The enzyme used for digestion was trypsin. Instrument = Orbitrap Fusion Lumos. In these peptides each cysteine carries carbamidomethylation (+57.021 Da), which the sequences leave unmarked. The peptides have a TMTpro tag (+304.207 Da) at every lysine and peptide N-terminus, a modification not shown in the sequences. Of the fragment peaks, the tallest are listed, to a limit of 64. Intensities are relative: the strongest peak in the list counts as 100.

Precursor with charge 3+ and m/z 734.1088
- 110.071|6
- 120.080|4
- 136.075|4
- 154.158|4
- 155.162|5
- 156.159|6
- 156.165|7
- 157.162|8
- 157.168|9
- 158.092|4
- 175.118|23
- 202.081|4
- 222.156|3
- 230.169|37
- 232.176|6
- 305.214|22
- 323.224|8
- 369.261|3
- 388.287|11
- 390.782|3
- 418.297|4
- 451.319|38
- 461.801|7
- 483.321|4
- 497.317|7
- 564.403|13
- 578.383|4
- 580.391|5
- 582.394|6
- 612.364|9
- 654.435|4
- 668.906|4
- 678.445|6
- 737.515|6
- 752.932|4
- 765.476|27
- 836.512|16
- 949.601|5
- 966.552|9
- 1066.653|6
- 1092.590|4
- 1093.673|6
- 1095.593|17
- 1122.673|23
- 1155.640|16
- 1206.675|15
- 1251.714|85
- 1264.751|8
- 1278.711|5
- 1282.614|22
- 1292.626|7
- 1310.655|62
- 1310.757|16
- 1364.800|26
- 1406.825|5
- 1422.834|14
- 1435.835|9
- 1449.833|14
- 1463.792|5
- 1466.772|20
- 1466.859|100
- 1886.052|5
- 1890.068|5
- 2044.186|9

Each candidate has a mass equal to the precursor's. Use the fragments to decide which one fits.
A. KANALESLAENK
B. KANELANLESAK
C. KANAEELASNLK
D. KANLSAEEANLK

Candidate C.

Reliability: 99%
Explained peaks:
451.319	y1
564.403	y2
678.445	y3
765.476	y4
836.512	y5
949.601	y6
1278.711	y9
1463.792	y11
737.515	b1
369.261	b1^2
461.801	b3^2
497.317	b4^2
1122.673	b5
1251.714	b6
1364.800	b7
1435.835	b8
752.932	b9-H2O^2
305.214	cleaved tag